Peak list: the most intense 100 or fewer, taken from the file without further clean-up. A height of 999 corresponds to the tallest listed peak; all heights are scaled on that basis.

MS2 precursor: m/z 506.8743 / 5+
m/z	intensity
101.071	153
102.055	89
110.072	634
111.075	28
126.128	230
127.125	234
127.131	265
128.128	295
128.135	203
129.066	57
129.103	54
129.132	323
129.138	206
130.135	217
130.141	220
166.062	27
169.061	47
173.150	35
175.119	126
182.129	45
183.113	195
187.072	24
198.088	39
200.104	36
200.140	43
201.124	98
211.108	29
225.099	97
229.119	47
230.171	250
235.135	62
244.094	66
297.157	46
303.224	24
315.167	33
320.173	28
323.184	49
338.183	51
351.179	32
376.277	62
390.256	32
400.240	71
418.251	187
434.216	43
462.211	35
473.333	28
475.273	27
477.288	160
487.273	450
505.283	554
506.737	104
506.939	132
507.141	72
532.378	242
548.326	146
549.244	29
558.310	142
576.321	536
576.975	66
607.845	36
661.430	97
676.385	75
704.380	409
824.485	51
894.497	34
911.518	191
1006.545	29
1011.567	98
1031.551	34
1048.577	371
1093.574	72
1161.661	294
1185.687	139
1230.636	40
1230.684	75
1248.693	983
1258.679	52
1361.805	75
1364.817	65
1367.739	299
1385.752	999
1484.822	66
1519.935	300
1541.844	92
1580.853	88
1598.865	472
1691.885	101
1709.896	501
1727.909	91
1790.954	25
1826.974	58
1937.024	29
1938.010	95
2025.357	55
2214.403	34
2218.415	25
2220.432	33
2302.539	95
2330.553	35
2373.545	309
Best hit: (tmt)-TSSAQVEGGVHSLHSYEK(tmt)R
Confidence in the match: high
Competing matches: none close
Mods: a TMT 6/10/11-plex tag on the N-terminus and a TMT 6/10/11-plex tag on K18 | Elemental formula: C103[13C]8H178N30[15N]2O35 | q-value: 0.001 | Order not shown by the fragments: T1-S2, S3-A4, Y16-E17
Annotation:
ion	m/z
immonium Q	101.071
immonium E	102.055
immonium H	110.072
immonium H iso1	111.075
reporter	126.128
reporter	127.125
reporter	127.131
reporter	128.128
reporter	128.135
reporter	129.132
reporter	129.138
reporter	130.135
reporter	130.141
internal EG-H2O	169.061
y1	175.119
internal SL-H2O	183.113
internal EG	187.072
internal AQ	200.104
internal SL	201.124
internal VE-H2O	211.108
internal HS	225.099
internal VE	229.119
tag ion	230.171
internal EGG	244.094
a1	303.224
internal HSL-H2O	320.173
internal HSL	338.183
internal GGVH	351.179
a2	390.256
b2-H2O	400.240
b2	418.251
a3	477.288
b3-H2O	487.273
y2	532.378
a4	548.326
b4-H2O	558.310
b4	576.321
a5	676.385
b5	704.380
y4	824.485
y5-NH3	894.497
y5	911.518
y6-NH3	1031.551
y6	1048.577
y7	1161.661
y8-H2O	1230.684
y8	1248.693
y9-H2O	1367.739
y9	1385.752
y10	1484.822
y11	1541.844
y12-H2O	1580.853
y12	1598.865
y13-H2O	1709.896
y13	1727.909
y14	1826.974
y15-H2O	1937.024
y15-NH3	1938.010

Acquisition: The analysed material came from Homo sapiens. The sample: strain: iPSC line with NKX2-1 GFP and SFTPC tdTomato reporters; material: iPSC-derived alveolar epithelial type 2 cells; genotype: doxycycline-inducible KRAS G12D in AAVS1; extract: whole proteome; tmt mix: doxycycline vs vehicle. The enzyme used for digestion was trypsin. Which instrument? Q Exactive HF-X. Charge deconvolution was applied to those fragments whose charge was readable.